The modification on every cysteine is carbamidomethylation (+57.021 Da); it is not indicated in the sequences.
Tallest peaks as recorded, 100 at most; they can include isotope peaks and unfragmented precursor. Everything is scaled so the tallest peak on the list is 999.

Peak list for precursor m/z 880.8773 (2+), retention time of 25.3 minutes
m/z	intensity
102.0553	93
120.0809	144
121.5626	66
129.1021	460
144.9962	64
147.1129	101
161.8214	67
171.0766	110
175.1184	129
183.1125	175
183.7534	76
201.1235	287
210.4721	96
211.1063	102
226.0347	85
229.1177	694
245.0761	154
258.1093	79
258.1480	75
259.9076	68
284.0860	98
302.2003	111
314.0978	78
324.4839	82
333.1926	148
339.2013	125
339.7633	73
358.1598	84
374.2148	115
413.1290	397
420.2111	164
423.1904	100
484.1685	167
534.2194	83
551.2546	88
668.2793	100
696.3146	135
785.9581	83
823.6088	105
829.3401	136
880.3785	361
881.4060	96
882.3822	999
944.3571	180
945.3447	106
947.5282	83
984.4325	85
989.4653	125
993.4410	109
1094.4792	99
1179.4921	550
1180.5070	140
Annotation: 147.1129 is y1 +K, 423.1904 is y3 +M(+15.99)E, 551.2546 is y4 +Q, 829.3401 is y6 +YD, 944.3571 is y7 +D, 229.1177 is b2 +LD, 358.1598 is b3 +E, 129.1021 is y1-H2O, 258.1480 is y2-H2O, 534.2194 is y4-NH3, 211.1063 is b2-H2O, 201.1235 is a2, 102.0553 is immonium E
Proposed sequence: LDESTGTIDYDQM(+15.99)EK
Confidence in the match: confident
Theoretical neutral mass: 1759.7458 Da | Precursor mass error: -3.3 ppm | Intensity explained: 29% | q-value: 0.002 | Protein match: Serine hydroxymethyltransferase (PTTT1_LOCUS3759, A0A8J9SY72) | Order not fixed by the main ion series: L1-D2, S4-I8, Y10-D11, M13-E14

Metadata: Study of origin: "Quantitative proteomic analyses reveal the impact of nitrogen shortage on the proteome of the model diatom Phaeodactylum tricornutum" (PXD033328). Species of origin: Phaeodactylum tricornutum. The study provides a reference proteome of the model diatom Phaeodactylum tricornutum under nitrogen shortage. Cells were grown for 7 days in triplicate flasks in nitrogen-rich (10N10P) or nitrate-free (00N10P) artificial seawater medium, and proteomes were compared by label-free quantitative proteomics. Experimental condition: strain: Pt1 CCMP2561; material: cells; time: 7 days. Enzymatic digestion was performed using trypsin. Mass spectrometer: Q Exactive HF. Fragmentation method: HCD.